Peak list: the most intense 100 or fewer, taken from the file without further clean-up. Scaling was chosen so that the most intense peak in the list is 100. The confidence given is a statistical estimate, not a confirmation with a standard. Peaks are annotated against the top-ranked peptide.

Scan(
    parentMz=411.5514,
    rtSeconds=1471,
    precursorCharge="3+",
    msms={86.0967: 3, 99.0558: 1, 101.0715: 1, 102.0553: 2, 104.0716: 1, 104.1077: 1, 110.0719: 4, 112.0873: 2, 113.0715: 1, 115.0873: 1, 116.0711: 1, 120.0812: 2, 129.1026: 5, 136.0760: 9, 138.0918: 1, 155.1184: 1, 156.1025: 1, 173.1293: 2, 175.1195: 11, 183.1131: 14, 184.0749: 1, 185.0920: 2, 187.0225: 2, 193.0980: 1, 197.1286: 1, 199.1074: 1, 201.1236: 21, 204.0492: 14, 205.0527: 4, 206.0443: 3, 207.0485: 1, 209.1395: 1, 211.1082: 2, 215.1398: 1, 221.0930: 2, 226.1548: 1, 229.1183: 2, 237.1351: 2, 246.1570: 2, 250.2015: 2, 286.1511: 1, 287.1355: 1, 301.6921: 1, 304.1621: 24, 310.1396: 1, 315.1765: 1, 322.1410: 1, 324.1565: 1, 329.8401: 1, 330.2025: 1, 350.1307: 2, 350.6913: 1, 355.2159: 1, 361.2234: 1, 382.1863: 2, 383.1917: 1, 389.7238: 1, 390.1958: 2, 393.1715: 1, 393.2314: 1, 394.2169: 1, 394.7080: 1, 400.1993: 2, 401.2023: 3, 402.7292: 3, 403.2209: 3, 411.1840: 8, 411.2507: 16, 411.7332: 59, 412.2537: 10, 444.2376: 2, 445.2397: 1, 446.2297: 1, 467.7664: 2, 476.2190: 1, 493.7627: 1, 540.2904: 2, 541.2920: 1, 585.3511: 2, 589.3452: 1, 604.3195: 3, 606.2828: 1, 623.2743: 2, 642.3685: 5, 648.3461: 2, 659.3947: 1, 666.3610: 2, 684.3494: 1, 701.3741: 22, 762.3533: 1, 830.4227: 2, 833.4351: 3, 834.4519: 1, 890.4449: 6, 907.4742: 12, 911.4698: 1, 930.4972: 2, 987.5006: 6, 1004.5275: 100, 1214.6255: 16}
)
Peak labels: 1004.5275 y8, 304.1621 y2, 701.3741 int. PKRFGD, 201.1236 a2, 907.4742 y7, 175.1195 y1, 987.5006 y8-17, 890.4449 y7-17, 102.0553 a1, 120.0812 immonium F, 390.1958 y6^2+, 112.0873 immonium R-17, 211.1082 b2-18, 623.2743 y5, 229.1183 b2, 197.1286 int. VP, 286.1511 y2-18, 493.7627 y8-18^2+, 911.4698 b8-18, 287.1355 y2-17, 226.1548 int. PK, 762.3533 y6-17
Assignment: EVPKRFGDER
ID confidence: 0.99
Modified residues: none; Formula: C53H85N17O17; Calculated monoisotopic mass: 1231.6309 Da; Error: +1.2 ppm; Matched intensity: 47%; Organism: Homo sapiens; Residues whose order the peaks leave open: E1-V2, F6-D8

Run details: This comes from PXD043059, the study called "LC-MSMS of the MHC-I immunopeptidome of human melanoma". Taxonomy: Homo sapiens. Conditions of this sample: extract: MHC class I immunoprecipitated peptides. Take into account that no protease digestion was applied to these peptides. Data were collected on orbitrap.